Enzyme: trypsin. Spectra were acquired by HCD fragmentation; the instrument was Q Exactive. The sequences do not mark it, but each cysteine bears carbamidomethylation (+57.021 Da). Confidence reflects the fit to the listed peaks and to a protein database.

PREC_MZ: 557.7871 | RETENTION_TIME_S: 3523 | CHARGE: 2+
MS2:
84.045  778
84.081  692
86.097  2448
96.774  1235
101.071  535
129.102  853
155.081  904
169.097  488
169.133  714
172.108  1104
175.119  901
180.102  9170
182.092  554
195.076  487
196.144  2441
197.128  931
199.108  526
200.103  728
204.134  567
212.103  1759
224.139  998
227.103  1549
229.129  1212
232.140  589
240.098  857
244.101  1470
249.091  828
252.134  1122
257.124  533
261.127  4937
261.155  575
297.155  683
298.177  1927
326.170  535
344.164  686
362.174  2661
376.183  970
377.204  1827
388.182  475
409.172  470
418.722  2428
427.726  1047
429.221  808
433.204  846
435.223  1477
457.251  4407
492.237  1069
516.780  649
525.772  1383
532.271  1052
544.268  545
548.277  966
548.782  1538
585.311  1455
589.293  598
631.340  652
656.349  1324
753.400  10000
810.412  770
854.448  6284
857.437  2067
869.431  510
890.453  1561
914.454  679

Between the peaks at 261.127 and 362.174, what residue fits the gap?
Gap of 101.047 observed, consistent with residue mass 101.048 for threonine (T).

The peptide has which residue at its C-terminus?
Arginine (R).

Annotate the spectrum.
y1 +R (175.12), y2 +G (232.14), y4 +PQ (457.25), y5 +Q (585.31), y6 +A (656.35), y7 +P (753.40), y7(2+) (377.20), y8 +T (854.45), y8(2+) (427.73), b2 +LM(ox) (261.13), b3 +T (362.17), y8-H2O(2+) (418.72), y9-H2O(2+) (492.24), b2-CH4SO (197.13), b3-CH4SO (298.18), b3-H2O (344.16), precursor-H2O(2+) (548.78), internal PA (169.10), internal AQ-CO (172.11), internal TP (199.11), internal AQ (200.10), internal M(ox)T (249.09), internal PAQ (297.16), Imm-Q-NH3 (84.05), Imm-L/I (86.10), Imm-Q (101.07)

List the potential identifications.
1. LM(ox)TPAQPQGR | 99%

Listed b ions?
b2 and b3.

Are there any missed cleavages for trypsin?
There are none.